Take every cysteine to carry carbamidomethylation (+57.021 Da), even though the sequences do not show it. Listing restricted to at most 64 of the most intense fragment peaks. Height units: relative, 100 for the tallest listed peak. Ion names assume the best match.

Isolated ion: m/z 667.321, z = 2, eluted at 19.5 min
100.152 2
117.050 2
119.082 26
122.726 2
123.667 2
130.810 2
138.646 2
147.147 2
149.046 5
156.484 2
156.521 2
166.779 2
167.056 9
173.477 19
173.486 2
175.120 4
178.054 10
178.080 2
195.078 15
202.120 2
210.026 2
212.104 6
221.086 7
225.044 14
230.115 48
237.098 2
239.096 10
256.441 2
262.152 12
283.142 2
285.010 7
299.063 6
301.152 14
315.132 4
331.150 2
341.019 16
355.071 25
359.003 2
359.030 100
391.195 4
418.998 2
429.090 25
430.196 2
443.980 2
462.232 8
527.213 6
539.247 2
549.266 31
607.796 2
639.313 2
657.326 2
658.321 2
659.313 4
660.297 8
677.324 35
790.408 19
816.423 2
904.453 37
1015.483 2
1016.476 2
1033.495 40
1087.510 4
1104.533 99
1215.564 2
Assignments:
175.12 y1 +R
262.15 y2 +S
391.20 y3 +E
462.23 y4 +A
549.27 y5 +S
677.32 y6 +Q
790.41 y7 +L
904.45 y8 +N
1033.50 y9 +E
1104.53 y10 +A
230.12 b2 +TQ
301.15 b3 +A
430.20 b4 +E
657.33 b6 +NL
659.31 y6-H2O
660.30 y6-NH3
1015.48 y9-H2O
1016.48 y9-NH3
1087.51 y10-NH3
1215.56 y11-NH3
607.80 y11-H2O 2+
212.10 b2-H2O
283.14 b3-H2O
527.21 b5-NH3
639.31 b6-H2O
202.12 a2
658.32 precursor-H2O 2+
315.13 internal-AEN
Top candidate: TQAENLQSAESR (almost certain)
PTMs: none; Calculated mass: 1332.6270 Da; Explained intensity: 55%; Backbone bonds with an ion: 10 of 11; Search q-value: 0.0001; From protein: Flagellin (DVU_2444, Q729A8); Stretches of unproven order: T1-Q2

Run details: The sample under study is from Nitratidesulfovibrio vulgaris str. Hildenborough. Sample conditions: strain: Hildenborough DSM 644; material: whole cell pellet; treatment: no sulfamethoxazole; dose: 0 µM; medium: hydrogen, acetate, sulfate; time: day 31, late stationary phase; extract: tryptic digest of crude extract. The digestion used trypsin. Which instrument and fragmentation? Orbitrap Fusion and HCD.